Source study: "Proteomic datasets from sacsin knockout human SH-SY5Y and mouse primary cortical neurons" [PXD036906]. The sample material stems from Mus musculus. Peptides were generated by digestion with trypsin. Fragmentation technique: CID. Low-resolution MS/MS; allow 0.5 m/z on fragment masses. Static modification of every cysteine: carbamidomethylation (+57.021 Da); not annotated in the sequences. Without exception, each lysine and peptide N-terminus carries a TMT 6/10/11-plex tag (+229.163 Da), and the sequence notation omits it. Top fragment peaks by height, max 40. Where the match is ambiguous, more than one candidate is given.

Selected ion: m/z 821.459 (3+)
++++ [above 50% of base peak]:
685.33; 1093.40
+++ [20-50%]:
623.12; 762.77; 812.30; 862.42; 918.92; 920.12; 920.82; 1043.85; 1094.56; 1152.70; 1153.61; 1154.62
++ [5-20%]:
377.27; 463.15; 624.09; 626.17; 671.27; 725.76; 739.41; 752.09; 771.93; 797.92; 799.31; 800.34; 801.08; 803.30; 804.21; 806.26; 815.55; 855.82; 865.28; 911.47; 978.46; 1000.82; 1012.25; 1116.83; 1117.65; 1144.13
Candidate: FMDELFKPQELYSK (secure)
PTMs: only the fixed ones
Molecular formula: C107[13C]12H183N20[15N]3O30S
Theoretical neutral mass: 2461.3536 Da
Intensity explained: 61%
Cleavages seen: 9 of 13
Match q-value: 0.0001
From protein: Protein OSCP1 (Oscp1, Q8BHW2)
Organism: Mus musculus
Observed mass: 2461.355 Da
Stretches of unproven order: F1-D3, P8-Q9, S13-K14
Fragment matches:
463.15 y_2
623.12 b_3
624.09 b_3 M+1
626.17 y_3
685.33 b_7(2+)
725.76 y_8(2+)
739.41 y_4
752.09 b_4
797.92 b_9(2+)
799.31 y_9(2+)
815.55 prec-H2O(3+)
855.82 y_10(2+)
862.42 b_10(2+)
865.28 b_5
911.47 y_11-H2O(2+)
918.92 b_11(2+)
920.82 y_11(2+)
1000.82 b_12(2+)
1012.25 b_6
1043.85 b_13(2+) or y_13(2+)
1093.40 y_7
1094.56 y_7 M+1